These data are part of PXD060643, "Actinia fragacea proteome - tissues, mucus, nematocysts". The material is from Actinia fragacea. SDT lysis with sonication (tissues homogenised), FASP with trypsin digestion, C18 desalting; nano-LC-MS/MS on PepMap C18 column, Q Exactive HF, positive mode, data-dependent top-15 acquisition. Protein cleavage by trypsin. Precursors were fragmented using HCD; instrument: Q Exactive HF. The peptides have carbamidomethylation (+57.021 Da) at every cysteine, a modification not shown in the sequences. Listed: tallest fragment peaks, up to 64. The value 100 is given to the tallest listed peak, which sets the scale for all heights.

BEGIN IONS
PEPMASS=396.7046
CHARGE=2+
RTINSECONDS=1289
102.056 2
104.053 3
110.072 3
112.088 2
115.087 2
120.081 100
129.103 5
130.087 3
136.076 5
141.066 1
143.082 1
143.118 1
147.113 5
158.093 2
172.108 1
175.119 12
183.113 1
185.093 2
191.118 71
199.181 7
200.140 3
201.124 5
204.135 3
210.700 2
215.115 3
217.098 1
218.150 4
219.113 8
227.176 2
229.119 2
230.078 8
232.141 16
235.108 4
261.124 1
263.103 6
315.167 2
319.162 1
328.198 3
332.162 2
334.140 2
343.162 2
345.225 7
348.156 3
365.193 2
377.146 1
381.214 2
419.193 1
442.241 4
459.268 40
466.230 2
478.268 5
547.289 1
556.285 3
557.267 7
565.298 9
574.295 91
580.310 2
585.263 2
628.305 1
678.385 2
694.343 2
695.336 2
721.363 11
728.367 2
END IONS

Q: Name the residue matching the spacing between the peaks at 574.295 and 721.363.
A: gap=147.068; residue=phenylalanine (F); residue mass=147.068

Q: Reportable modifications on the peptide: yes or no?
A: None.

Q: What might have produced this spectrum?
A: AFDNIGR
Assignment confidence: 0.99

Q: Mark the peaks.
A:
- imm(F), 120.081
- y5, 574.295
- a2, 191.118
- y4, 459.268
- y2, 232.141
- y1, 175.119
- y6, 721.363
- b2, 219.113
- internal DN, 230.078
- y3, 345.225
- y5-NH3, 557.267
- internal FD, 263.103
- y4-NH3, 442.241
- internal FD-CO, 235.108
- y2-NH3, 215.115
- y3-NH3, 328.198
- y5-H2O, 556.285
- y1-NH3, 158.093
- b3, 334.140
- imm(R-NH3), 112.088
- internal DNI, 343.162
- internal FDN, 377.146

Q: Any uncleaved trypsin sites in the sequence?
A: No.

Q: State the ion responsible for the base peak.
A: Assignment for m/z 120.081: imm(F), i.e. the immonium ion of phenylalanine.

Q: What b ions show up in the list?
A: b2 and b3.